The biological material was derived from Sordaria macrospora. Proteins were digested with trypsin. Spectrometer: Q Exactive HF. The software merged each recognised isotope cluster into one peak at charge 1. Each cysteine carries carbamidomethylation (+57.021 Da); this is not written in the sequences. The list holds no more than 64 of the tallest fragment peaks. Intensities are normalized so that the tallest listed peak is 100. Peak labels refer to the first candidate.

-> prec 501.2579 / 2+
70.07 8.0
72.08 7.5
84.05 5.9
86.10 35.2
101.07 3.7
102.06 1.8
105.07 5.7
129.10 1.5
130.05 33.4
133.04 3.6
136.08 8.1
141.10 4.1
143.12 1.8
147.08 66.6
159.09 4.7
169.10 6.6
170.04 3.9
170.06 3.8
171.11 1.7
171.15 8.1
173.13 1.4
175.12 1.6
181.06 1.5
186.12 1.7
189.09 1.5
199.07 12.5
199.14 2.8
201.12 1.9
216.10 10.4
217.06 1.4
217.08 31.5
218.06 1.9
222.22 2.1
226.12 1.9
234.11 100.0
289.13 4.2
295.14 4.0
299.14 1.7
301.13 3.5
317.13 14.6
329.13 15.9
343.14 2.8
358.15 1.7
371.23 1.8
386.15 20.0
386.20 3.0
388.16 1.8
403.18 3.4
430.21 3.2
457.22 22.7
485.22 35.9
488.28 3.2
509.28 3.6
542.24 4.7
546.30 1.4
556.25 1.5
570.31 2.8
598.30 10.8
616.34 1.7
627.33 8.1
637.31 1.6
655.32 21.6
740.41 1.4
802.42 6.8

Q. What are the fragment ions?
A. 147.08 (y1) | 234.11 (y2) | 169.10 (b2) | 329.13 (b3) | 386.15 (b4) | 485.22 (b5) | 598.30 (b6) | 655.32 (b7) | 130.05 (y1-NH3) | 216.10 (y2-H2O) | 217.08 (y2-NH3) | 386.20 (y4-H2O) | 637.31 (b7-H2O) | 141.10 (a2) | 301.13 (a3) | 358.15 (a4) | 457.22 (a5) | 570.31 (a6) | 627.33 (a7) | 143.12 (int(IG-CO)) | 171.11 (int(IG)) | 173.13 (int(IS-CO)) | 201.12 (int(IS)) | 218.06 (int(CG)) | 317.13 (int(CGV)) | 371.23 (int(IGIS)) | 388.16 (int(ACGV)) | 430.21 (int(CGVI)) | 70.07 (immonium P) | 72.08 (immonium V) | 84.05 (immonium Q-NH3) | 86.10 (immonium L/I) | 101.07 (immonium Q) | 133.04 (immonium C(cam))

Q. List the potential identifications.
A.
- PACGVIGISQ (99%)

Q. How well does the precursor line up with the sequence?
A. Error +0.1 ppm vs. calculated m/z 501.2579.